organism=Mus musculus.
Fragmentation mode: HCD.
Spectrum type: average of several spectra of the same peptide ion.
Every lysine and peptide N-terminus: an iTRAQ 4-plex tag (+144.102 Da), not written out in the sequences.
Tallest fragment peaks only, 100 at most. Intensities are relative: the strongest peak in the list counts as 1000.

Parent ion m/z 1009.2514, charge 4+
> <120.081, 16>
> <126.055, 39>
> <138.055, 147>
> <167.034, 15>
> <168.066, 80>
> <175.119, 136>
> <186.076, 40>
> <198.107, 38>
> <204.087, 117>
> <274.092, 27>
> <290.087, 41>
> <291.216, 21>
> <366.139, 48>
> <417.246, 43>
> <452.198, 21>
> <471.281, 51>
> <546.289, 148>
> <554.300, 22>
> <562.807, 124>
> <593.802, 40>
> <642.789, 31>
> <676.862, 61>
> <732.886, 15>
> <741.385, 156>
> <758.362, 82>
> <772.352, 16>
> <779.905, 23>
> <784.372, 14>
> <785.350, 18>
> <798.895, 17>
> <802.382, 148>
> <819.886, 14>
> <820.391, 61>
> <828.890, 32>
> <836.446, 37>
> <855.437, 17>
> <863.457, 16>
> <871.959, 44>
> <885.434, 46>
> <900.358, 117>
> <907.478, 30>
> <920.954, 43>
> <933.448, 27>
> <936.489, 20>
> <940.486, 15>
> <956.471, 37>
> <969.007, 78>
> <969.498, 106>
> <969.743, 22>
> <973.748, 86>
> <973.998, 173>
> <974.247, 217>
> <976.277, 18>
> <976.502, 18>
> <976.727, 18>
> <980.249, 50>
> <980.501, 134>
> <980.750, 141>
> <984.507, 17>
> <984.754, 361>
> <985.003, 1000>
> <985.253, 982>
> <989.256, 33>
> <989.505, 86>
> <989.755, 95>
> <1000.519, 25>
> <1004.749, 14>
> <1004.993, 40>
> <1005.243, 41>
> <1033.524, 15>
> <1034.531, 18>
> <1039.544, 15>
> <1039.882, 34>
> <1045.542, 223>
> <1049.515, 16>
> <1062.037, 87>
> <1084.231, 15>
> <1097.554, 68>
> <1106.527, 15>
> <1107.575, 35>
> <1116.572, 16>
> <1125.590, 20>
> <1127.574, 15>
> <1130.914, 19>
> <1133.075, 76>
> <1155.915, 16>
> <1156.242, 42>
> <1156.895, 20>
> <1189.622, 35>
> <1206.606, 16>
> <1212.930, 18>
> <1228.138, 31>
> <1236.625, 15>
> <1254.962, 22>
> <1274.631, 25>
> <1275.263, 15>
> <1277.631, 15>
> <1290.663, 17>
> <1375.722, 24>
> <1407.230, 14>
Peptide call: RTS(ph)SEDLRDATSLLAAGEGGLLDEVEPLRPDELER
Reliability: about even
Close rivals: RTSS(ph)EDLRDATSLLAAGEGGLLDEVEPLRPDELER, less likely; RT(ph)SSEDLRDATSLLAAGEGGLLDEVEPLRPDELER, less likely
The fragments leave the site open.
Protein: SLAIN motif-containing protein 2 (Slain2, Q8CI08); Protein positions: 85-119; Species: Mus musculus
Assignments, taking the likeliest candidate:
y1+ 175.119
y3+ 417.246
y4+ 546.289
y6+ 758.362
y9++ 562.807
y11++ 676.862
y12++ 741.385
y13++ 798.895
y14++ 855.437
y16++ 940.486
y17++ 969.007
y18++ 1033.524
y19++ 1062.037
y20++ 1097.554
y21++ 1133.075
y22++ 1189.622
y26++ 1375.722
y29+++ 1045.542
y32+++ 1155.915
b6+ 900.358
b9++ 642.789
b12++ 772.352
b13++ 828.890
b14++ 885.434
b15++ 920.954
b16++ 956.471
b18++ 1049.515
b20++ 1106.527
b32+++ 1206.606
y9-NH3+ 1107.575
y9-NH3++ 554.300
y10-NH3+ 1236.625
b3-H3PO4+ 471.281
b6-H3PO4+ 802.382
b9-H3PO4++ 593.802
b13-H3PO4++ 779.905
b13-H2O++ 819.886
b13-NH3++ 820.391
b14-H3PO4++ 836.446
b15-H3PO4++ 871.959
b16-H3PO4++ 907.478
b18-H3PO4++ 1000.519
b23-H3PO4++ 1228.138
precursor-H3PO4++++ 984.754
precursor-H2O++++ 1004.749
precursor-NH3++++ 1004.993
y17++ isotope 969.498
precursor-H3PO4++++ isotope 985.003
precursor-H3PO4++++ 2nd isotope 985.253
precursor-NH3++++ isotope 1005.243
y32+++ isotope 1156.242